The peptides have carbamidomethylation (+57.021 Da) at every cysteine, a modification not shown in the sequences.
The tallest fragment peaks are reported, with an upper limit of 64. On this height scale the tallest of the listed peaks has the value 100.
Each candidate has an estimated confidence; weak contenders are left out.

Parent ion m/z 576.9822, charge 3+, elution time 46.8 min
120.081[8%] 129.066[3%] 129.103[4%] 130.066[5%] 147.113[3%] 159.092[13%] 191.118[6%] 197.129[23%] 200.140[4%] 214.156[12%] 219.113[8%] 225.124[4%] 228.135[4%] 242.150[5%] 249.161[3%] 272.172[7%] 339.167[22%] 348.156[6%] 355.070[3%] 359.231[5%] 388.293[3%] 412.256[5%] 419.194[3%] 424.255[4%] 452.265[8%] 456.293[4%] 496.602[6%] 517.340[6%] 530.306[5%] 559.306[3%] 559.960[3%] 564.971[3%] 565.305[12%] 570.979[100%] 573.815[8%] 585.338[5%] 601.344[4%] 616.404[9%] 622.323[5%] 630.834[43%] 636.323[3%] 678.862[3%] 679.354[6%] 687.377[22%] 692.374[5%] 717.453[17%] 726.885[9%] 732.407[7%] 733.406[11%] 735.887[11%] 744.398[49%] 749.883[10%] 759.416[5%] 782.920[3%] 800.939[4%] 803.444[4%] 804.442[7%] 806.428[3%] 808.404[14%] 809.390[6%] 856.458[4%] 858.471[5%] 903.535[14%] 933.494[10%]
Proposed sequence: QINLNNEWTVEKLK, probability 99%
Elemental formula: C77H125N21O24 | Calculated monoisotopic mass: 1727.9206 Da | Mass error: +2.4 ppm | Intensity explained: 67% | Bonds covered: 11 of 13 | From protein: Volume-regulated anion channel subunit LRRC8B (LRRC8B, Q6P9F7) | Residues: 398-411 | Taxon: Homo sapiens | Observed mass: 1727.925 Da | Residues whose order the peaks leave open: N6-E7, K12-L13
What each peak is:
147.113	y1
388.293	y3
517.340	y4
616.404	y5
717.453	y6
359.231	y6 2+
903.535	y7
452.265	y7 2+
573.815	y9 2+
630.834	y10 2+
687.377	y11 2+
744.398	y12 2+
496.602	y12 3+
800.939	y13 2+
242.150	b2
129.103	y1-H2O
622.323	y10-NH3 2+
678.862	y11-NH3 2+
735.887	y12-NH3 2+
225.124	b2-NH3
339.167	b3-NH3
565.305	b5-H2O
679.354	b6-H2O
808.404	b7-H2O
214.156	a2
570.979	precursor-H2O 3+
200.140	int. IN-CO
228.135	int. IN
159.092	imm W

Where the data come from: The specimen is from Homo sapiens. Proteolysis was carried out with trypsin. MS2 fragmentation method: HCD.